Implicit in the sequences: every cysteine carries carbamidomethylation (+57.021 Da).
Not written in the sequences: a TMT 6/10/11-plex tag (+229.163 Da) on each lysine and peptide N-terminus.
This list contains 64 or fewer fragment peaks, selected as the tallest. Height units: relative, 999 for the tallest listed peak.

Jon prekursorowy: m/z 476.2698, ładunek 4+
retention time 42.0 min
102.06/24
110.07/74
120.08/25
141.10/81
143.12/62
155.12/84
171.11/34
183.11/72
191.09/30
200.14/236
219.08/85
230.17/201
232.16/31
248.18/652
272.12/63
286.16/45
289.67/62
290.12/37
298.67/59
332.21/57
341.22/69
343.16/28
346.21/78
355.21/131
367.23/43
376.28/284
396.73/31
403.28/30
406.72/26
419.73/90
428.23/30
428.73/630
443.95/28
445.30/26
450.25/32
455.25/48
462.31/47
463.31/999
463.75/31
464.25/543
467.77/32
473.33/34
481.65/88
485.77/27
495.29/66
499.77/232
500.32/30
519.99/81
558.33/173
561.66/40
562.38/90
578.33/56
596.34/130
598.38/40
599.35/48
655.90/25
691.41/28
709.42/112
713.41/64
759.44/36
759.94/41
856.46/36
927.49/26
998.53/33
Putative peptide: HGATIM[+15.9949]AAVGDAVSK
How sure: 99%
Mass error: +2.9 ppm
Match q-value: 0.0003
Species: Oreochromis niloticus
Observed mass: 1901.050 Da
Fragment assignments:
376.28: y1
463.31: y2
232.16: y2^2
562.38: y3
367.23: b1
495.29: b3
596.34: b4
298.67: b4^2
709.42: b5
355.21: b5^2
856.46: b6
428.73: b6^2
927.49: b7
464.25: b7^2
998.53: b8
499.77: b8^2
445.30: y2-H2O
578.33: b4-H2O
289.67: b4-H2O^2
691.41: b5-H2O
346.21: b5-H2O^2
419.73: b6-H2O^2
455.25: b7-H2O^2
143.12: int AV-CO
171.11: int AV
191.09: int M[+15.9949]A-CO
219.08: int M[+15.9949]A
272.12: int VGD
290.12: int M[+15.9949]AA
343.16: int AVGD
110.07: immonium H
230.17: tag ion

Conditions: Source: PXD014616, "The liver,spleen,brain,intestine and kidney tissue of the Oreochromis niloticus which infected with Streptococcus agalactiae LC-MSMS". The sample derives from Oreochromis niloticus niloticus. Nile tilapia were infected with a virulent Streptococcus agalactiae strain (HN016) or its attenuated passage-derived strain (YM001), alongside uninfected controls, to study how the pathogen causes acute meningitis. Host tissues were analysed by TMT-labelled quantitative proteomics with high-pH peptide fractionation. The sample: fraction: 5. Proteolysis was carried out with trypsin. Instrument = Q Exactive; fragmentation = HCD.